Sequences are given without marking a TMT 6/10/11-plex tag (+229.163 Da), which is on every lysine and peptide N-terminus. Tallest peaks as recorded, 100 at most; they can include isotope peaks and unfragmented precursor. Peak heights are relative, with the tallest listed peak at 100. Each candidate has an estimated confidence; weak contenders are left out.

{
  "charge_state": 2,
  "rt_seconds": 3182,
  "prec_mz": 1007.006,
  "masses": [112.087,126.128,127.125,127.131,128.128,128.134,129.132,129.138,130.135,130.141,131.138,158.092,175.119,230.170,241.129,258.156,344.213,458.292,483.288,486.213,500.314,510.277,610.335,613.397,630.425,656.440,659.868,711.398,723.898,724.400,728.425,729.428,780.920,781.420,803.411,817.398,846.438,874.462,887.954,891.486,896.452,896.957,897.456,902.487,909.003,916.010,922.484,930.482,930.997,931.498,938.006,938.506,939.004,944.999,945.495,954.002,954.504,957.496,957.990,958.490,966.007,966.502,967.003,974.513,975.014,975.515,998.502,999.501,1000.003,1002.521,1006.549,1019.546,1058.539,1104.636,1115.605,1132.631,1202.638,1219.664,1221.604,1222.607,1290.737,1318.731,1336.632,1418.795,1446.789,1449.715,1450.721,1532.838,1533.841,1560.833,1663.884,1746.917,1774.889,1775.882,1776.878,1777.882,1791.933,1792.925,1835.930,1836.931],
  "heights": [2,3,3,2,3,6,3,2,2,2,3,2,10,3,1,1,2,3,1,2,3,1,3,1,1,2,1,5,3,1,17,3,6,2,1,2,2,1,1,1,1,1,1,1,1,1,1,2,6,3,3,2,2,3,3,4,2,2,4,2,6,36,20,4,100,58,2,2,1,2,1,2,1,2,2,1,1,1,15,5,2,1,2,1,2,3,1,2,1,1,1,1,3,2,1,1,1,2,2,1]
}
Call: NRLDYQISVQNMM(ox)R
Confidence in the match: 0.80
Other candidates: NRLDYQISVQNM(ox)MR (prob. 0.20)
Precursor neutral mass: 2011.997 Da
Fragment matches for the leading candidate:
- 112.09: imm R-NH3
- 126.13: reporter ion
- 127.13: reporter ion
- 127.13: reporter ion
- 128.13: reporter ion
- 128.13: reporter ion
- 129.13: reporter ion
- 129.14: reporter ion
- 130.14: reporter ion
- 130.14: reporter ion
- 131.14: reporter ion
- 158.09: y1-NH3
- 175.12: y1
- 230.17: whole tag
- 258.16: y2-CH4SO
- 344.21: b1
- 483.29: b2-NH3
- 500.31: b2
- 610.34: b8++
- 613.40: b3
- 659.87: b9++
- 711.40: b4-NH3
- 723.90: b10++
- 724.40: b10++ M+1
- 728.43: b4
- 729.43: b4 M+1
- 780.92: b11++
- 781.42: b11++ M+1
- 817.40: y7-CH4SO
- 846.44: b12++
- 874.46: b5-NH3
- 891.49: b5
- 930.48: y8-CH4SO
- 975.01: precursor-CH4SO++
- 975.52: precursor-CH4SO++ M+1
- 998.50: precursor-NH3++
- 1002.52: b6-NH3
- 1019.55: b6
- 1058.54: y9-CH4SO
- 1104.64: a7
- 1115.61: b7-NH3
- 1132.63: b7
- 1202.64: b8-NH3
- 1219.66: b8
- 1221.60: y10-CH4SO
- 1222.61: y10-CH4SO M+1
- 1290.74: a9
- 1318.73: b9
- 1336.63: y11-CH4SO
- 1418.80: a10
- 1446.79: b10
- 1449.72: y12-CH4SO
- 1450.72: y12-CH4SO M+1
- 1532.84: a11
- 1533.84: a11 M+1
- 1560.83: b11
- 1774.89: b13-CH4SO
- 1775.88: b13-CH4SO M+1
- 1776.88: b13-CH4SO M+2
- 1777.88: b13-CH4SO M+3

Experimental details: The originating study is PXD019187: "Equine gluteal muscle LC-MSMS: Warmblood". Material from Equus caballus was analysed. Sample conditions: strain: Warmblood; material: gluteus medius muscle; mixed groups: myofibrillar myopathy and control horses in one TMT10 set; extract: RIPA buffer protein extract, tryptic peptides. Digestion: trypsin. The experiment used Q Exactive HF as its mass spectrometer.